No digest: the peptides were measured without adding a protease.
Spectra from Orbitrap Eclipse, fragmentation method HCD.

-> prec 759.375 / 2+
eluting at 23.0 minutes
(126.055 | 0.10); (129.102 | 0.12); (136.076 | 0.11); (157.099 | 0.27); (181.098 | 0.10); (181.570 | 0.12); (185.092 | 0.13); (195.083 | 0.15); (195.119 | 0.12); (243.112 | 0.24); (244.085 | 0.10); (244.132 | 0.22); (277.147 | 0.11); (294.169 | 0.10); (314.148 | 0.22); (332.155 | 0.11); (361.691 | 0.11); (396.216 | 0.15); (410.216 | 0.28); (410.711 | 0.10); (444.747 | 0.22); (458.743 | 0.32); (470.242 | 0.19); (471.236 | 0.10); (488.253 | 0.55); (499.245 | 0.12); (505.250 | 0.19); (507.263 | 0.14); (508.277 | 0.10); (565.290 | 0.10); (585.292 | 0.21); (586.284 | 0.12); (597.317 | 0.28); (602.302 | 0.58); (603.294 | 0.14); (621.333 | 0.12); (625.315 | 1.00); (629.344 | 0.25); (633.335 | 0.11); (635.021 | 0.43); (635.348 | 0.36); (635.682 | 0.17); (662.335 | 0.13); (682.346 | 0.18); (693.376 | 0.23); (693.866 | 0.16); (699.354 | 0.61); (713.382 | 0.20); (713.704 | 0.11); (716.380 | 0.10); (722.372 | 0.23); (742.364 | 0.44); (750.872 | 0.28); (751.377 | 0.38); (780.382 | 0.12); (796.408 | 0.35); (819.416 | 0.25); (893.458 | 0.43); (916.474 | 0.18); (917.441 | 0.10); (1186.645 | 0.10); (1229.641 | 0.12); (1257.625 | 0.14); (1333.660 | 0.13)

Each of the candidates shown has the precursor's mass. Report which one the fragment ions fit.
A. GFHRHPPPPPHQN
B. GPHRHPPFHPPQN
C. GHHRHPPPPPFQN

GHHRHPPPPPFQN (C). The b and y ions that match come to 1 for A, 3 for B and 15 for C.

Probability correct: 0.99
Annotation: 243.112 = y2-H2O, 294.169 = internal-HR, 332.155 = b3, 361.691 = b6++, 410.216 = b7++, 458.743 = b8++, 470.242 = b4-H2O, 488.253 = b4, 505.250 = y4, 507.263 = b9++, 585.292 = y10-NH3++, 597.317 = a5, 602.302 = y5, 625.315 = b5, 662.335 = y11++, 699.354 = y6, 722.372 = b6, 750.872 = p-NH3++, 751.377 = p-NH3++ isotope, 796.408 = y7, 819.416 = b7, 893.458 = y8, 916.474 = b8, 1186.645 = y10, 1257.625 = b11